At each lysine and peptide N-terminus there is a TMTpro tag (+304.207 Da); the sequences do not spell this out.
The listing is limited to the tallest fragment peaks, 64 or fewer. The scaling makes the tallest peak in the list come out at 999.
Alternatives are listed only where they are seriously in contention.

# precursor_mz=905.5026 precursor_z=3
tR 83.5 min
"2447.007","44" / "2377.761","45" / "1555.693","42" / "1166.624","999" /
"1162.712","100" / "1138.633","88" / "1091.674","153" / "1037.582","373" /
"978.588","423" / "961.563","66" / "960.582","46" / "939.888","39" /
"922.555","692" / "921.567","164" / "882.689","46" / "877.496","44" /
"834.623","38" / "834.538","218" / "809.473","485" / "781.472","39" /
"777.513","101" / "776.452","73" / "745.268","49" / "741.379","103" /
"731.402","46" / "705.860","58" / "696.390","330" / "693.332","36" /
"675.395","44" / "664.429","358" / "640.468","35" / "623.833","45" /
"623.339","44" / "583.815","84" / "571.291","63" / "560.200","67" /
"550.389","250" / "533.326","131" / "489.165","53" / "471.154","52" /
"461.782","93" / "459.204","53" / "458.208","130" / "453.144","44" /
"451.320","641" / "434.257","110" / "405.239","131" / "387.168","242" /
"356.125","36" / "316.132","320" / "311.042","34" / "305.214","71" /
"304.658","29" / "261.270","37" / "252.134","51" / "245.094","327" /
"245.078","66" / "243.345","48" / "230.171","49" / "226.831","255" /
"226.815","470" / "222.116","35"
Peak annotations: {"245.08": "int(DE)", "245.09": "int(PM[Oxidation])", "305.21": "cleaved tag", "316.13": "int(PM[Oxidation]A)", "387.17": "int(PM[Oxidation]AA)", "434.26": "b1", "451.32": "y1", "458.21": "int(PM[Oxidation]AAA)", "489.17": "int(DEPM[Oxidation])", "533.33": "b2", "550.39": "y2", "571.29": "int(PM[Oxidation]AAAI)", "664.43": "y3", "696.39": "b3", "777.51": "y4", "809.47": "b4", "834.54": "y5", "921.57": "y6", "922.56": "b5", "960.58": "y7-H2O", "961.56": "y7-NH3", "978.59": "y7", "1037.58": "b6", "1091.67": "y8", "1138.63": "a7", "1162.71": "y9", "1166.62": "b7"}
Hits:
  EVYLIDEPM[Oxidation]AAAIGSGLNVK (prob. 0.99)
Molecular formula: C109[13C]14H202N24[15N]4O37S; Precursor error: +0.1 ppm; Explained intensity: 74%; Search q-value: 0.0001; Residues the ladder does not order: P8-A11

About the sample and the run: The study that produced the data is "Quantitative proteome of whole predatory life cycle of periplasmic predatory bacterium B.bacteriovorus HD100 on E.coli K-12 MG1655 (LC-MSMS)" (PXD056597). Organism: Bdellovibrio bacteriovorus HD100. Recorded for this sample: strain: HD100 and K-12 MG1655; material: cell pellet; genotype: wild type; medium: Ca/HEPES buffer. Cleavage enzyme: trypsin. The measurements were made on Orbitrap Fusion Lumos.